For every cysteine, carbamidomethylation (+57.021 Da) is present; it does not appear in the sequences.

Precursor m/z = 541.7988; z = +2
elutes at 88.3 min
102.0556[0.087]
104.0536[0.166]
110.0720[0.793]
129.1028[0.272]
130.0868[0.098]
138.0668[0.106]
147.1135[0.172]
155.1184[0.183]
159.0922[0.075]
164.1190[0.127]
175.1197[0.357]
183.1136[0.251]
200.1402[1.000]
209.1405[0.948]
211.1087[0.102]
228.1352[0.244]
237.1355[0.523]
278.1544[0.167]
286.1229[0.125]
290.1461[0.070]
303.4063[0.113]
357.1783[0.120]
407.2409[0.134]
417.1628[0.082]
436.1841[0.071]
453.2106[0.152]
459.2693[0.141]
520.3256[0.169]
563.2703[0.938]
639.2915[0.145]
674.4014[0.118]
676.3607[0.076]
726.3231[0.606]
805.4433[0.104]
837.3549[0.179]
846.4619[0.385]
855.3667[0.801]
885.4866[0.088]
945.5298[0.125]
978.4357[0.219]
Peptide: HVGLIPGMMK
Match probability: 0.99
Molecular formula: C48H83N13O11S2
Calculated mass: 1081.5776 Da
Backbone bonds with an ion: 7 of 9
Organism: Drosophila melanogaster
Order not fixed by the main ion series: G3-L4, P6-G7
Peak annotations: a2+ 209.1405 | y5+ 563.2703 | immonium H 110.0720 | b2+ 237.1355 | y8+ 846.4619 | y1-H2O+ 129.1028 | y1+ 147.1135 | b5+ 520.3256 | y2+ 278.1544 | immonium M 104.0536 | b4+ 407.2409 | internal PGM 286.1229 | y9+ 945.5298 | b7+ 674.4014 | b8+ 805.4433 | y1-NH3+ 130.0868 | internal PGMM 417.1628 | y6+ 676.3607
Further peaks fit a co-eluting peptide: NLESWYDR (2+, m/z 541.75): y1+ 175.1197 | b2+ 228.1352 | y2+ 290.1461 | b3+ 357.1783 | y3+ 453.2106 | y4+ 639.2915 | y5+ 726.3231 | y6+ 855.3667

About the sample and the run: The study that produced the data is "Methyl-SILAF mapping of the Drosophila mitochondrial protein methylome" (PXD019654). The sample was prepared from Drosophila melanogaster. Proteolysis: trypsin. Which fragmentation method? HCD.